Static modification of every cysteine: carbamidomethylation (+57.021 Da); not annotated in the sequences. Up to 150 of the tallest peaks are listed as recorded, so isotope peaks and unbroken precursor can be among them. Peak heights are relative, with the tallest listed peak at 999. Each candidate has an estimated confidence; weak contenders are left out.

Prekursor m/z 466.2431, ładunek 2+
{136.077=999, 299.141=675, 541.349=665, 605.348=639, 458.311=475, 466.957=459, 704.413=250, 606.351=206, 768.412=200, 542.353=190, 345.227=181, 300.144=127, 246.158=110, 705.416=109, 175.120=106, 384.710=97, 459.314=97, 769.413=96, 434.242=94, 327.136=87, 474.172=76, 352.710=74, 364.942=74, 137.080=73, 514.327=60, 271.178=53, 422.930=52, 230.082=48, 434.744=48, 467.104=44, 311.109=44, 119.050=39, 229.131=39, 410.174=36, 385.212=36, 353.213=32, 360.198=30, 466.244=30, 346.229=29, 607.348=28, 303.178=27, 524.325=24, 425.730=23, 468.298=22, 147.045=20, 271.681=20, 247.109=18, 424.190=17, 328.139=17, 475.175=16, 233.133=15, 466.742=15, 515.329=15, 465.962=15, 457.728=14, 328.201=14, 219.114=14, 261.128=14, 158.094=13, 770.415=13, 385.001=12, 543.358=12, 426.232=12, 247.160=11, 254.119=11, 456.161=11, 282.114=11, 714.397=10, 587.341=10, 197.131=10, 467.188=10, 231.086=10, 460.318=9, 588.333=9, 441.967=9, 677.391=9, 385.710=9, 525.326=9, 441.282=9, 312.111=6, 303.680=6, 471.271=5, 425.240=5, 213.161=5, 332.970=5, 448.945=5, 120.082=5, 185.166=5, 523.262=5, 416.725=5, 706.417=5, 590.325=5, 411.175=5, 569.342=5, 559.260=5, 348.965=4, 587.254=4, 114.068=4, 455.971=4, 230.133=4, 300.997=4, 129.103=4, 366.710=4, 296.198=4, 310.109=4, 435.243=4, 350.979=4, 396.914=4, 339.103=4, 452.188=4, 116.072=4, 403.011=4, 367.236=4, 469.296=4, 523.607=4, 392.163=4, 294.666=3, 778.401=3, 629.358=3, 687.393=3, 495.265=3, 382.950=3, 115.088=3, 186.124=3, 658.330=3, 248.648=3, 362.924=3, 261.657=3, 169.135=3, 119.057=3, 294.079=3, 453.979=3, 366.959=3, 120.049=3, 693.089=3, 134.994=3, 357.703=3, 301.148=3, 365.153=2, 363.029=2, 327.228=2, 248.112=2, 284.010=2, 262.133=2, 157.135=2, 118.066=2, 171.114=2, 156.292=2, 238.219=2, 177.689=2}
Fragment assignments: 175.12: y1 +R, 246.16: y2 +A, 345.23: y3 +V, 458.31: y4 +L, 605.35: y5 +M(+15.99), 303.18: y5(2+), 768.41: y6 +Y, 384.71: y6(2+), 327.14: b2 +YY, 474.17: b3 +M(+15.99), 587.25: b4 +L, 158.09: y1-NH3, 229.13: y2-NH3, 328.20: y3-NH3, 441.28: y4-NH3, 541.35: y5-CH4SO, 271.18: y5-CH4SO(2+), 294.67: y5-NH3(2+), 704.41: y6-CH4SO, 352.71: y6-CH4SO(2+), 410.17: b3-CH4SO, 456.16: b3-H2O, 523.26: b4-CH4SO, 299.14: a2, 559.26: a4, 434.24: parent-CH4SO(2+), 457.73: parent-NH3(2+), 466.24: parent(2+), 171.11: int. VA, 185.17: int. LV-CO, 213.16: int. LV, 233.13: int. M(+15.99)L-CO, 261.13: int. M(+15.99)L, 311.11: int. YM(+15.99), 360.20: int. M(+15.99)LV, 424.19: int. YM(+15.99)L, 136.08: imm. Y, 137.08: imm. Y+i, 230.13: y2-NH3+i, 247.16: y2+i, 262.13: int. M(+15.99)L+i, 271.68: y5-CH4SO(2+)+i, 300.14: a2+i, 301.15: a2+2i, 303.68: y5(2+)+i, 312.11: int. YM(+15.99)+i, 328.14: b2+i, 346.23: y3+i, 353.21: y6-CH4SO(2+)+i, 385.21: y6(2+)+i, 385.71: y6(2+)+2i, 411.18: b3-CH4SO+i, 434.74: parent-CH4SO(2+)+i, 435.24: parent-CH4SO(2+)+2i, 459.31: y4+i, 460.32: y4+2i, 466.74: parent(2+)+i, 475.18: b3+i, 542.35: y5-CH4SO+i, 543.36: y5-CH4SO+2i, 606.35: y5+i, 705.42: y6-CH4SO+i, 706.42: y6-CH4SO+2i, 769.41: y6+i, 770.42: y6+2i
Proposed sequence: YYM(+15.99)LVAR
Probability correct: 99%
Modified residues: oxidation on M3 | Precursor error: +8.9 ppm | Explained intensity: 83% | From protein: Major facilitator superfamily domain-containing protein 8 (MFSD8, Q8NHS3) | Protein's organism: Homo sapiens | Stretches of unproven order: none

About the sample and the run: The sample is from Homo sapiens. Proteins were proteolysed with trypsin. Fragmentation mode: HCD.